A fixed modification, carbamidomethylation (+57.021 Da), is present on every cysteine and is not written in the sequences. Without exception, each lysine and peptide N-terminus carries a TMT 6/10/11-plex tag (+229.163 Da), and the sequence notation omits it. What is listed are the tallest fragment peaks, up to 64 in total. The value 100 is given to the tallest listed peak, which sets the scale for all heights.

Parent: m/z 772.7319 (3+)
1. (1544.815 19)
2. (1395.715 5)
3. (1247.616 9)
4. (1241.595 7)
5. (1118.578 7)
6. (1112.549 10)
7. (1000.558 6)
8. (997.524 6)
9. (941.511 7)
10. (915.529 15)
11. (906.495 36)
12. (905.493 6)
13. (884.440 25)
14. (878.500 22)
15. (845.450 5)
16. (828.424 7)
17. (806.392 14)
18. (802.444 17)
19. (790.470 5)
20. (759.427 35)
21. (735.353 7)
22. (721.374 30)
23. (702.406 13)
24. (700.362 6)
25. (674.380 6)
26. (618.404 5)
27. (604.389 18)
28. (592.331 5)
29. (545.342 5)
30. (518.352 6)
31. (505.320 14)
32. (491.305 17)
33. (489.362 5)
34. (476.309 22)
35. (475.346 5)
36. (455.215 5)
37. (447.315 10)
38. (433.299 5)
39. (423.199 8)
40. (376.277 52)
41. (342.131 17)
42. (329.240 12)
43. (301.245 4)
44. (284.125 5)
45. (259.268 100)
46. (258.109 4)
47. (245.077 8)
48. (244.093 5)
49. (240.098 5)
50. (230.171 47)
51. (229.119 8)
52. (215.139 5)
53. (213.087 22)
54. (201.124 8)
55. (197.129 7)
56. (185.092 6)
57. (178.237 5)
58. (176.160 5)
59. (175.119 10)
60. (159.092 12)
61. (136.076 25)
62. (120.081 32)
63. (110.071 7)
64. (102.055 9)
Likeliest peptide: SFQEYIDEVDAWIDK (0.99)
PTMs: only the fixed ones
Formula: C101[13C]8H160N20[15N]2O33
Theoretical neutral mass: 2315.1727 Da
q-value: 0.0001
Protein match: Phospholipase YtpA (ytpA, O34705)
Taxon: Bacillus subtilis
Precursor neutral mass: 2315.174 Da
Residues the ladder does not order: S1-Q3, V9-A11
Fragment annotation: 102.06 [imm E]; 120.08 [imm F]; 136.08 [imm Y]; 159.09 [imm W]; 230.17 [intact tag]; 376.28 [y1]; 491.31 [y2]; 592.33 [b3]; 604.39 [y3]; 721.37 [b4]; 790.47 [y4]; 884.44 [b5]; 997.52 [b6]; 1112.55 [b7]; 1241.60 [b8]

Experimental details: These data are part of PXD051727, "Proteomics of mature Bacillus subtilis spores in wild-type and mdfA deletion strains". The sample material stems from Bacillus subtilis PY79. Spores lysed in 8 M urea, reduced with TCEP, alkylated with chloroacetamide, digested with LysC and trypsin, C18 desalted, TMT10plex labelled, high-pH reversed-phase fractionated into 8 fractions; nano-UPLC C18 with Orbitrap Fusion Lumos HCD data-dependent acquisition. Recorded for this sample: strain: PY79; material: mature spores; extract: high pH reversed-phase peptide fraction; fraction: 3. The digest was prepared with trypsin.